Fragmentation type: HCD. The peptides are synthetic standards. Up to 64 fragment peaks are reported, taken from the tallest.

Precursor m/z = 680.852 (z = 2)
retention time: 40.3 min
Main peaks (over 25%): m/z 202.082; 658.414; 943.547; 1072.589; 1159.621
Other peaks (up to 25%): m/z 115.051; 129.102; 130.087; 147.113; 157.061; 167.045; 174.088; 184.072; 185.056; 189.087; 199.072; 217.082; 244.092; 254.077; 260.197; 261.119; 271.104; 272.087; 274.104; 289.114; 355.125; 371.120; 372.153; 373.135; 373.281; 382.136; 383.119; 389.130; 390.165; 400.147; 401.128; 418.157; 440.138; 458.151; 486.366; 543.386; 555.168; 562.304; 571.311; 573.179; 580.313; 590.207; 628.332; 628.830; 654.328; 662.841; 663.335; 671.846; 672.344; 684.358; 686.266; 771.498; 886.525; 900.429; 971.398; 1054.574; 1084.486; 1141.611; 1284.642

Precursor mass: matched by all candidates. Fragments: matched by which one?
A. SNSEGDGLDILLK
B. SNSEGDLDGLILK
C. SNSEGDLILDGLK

Final answer: B, SNSEGDLDGLILK. b and y ions with a match: 14 for A, 16 for B and 13 for C.

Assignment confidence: 99%
Peak annotations: {"129.102": "y1-H2O", "130.087": "y1-NH3", "147.113": "y1", "174.088": "a2", "184.072": "b2-H2O", "185.056": "b2-NH3", "189.087": "internal-SE-CO", "199.072": "internal-SE-H2O", "202.082": "b2", "217.082": "internal-SE", "260.197": "y2", "261.119": "a3", "271.104": "b3-H2O", "272.087": "b3-NH3", "274.104": "internal-SEG", "289.114": "b3", "373.281": "y3", "389.130": "internal-SEGD", "390.165": "a4", "400.147": "b4-H2O", "401.128": "b4-NH3", "418.157": "b4", "458.151": "b5-NH3", "486.366": "y4", "543.386": "y5", "571.311": "y11-H2O 2+", "573.179": "b6-NH3", "580.313": "y11 2+", "590.207": "b6", "628.332": "y12-H2O 2+", "628.830": "y12-H2O 2+ isotope", "658.414": "y6", "671.846": "parent-H2O 2+", "672.344": "parent-NH3 2+", "686.266": "b7-NH3", "771.498": "y7", "886.525": "y8", "943.547": "y9", "971.398": "b10-NH3", "1054.574": "y10-H2O", "1072.589": "y10", "1084.486": "b11-NH3", "1141.611": "y11-H2O", "1159.621": "y11"}